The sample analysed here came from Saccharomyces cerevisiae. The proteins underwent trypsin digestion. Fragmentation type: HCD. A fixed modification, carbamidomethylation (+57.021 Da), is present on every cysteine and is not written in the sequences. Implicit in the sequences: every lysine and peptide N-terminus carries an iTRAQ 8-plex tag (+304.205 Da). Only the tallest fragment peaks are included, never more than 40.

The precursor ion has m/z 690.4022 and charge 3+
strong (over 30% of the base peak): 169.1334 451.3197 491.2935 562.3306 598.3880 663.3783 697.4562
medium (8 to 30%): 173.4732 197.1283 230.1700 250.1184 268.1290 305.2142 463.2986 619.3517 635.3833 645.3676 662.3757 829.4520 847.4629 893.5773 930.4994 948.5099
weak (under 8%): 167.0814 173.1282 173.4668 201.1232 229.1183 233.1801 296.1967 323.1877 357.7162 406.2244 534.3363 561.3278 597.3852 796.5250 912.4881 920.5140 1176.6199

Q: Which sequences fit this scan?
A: {"WATPSTVEPVVFK": 0.99}

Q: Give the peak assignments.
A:
int PV-CO: 169.13
int TV-CO: 173.13
int PV: 197.13
int TV: 201.12
int VE: 229.12
int PVV: 296.20
intact tag: 305.21
y1: 451.32
a1: 463.30
b1: 491.29
a2: 534.34
b2: 562.33
y2: 598.39
a3: 635.38
b3-H2O: 645.37
b3: 663.38
y3: 697.46
y4: 796.53
b5-H2O: 829.45
b5: 847.46
y5: 893.58
a6: 920.51
b6-H2O: 930.50
b6: 948.51
b8: 1176.62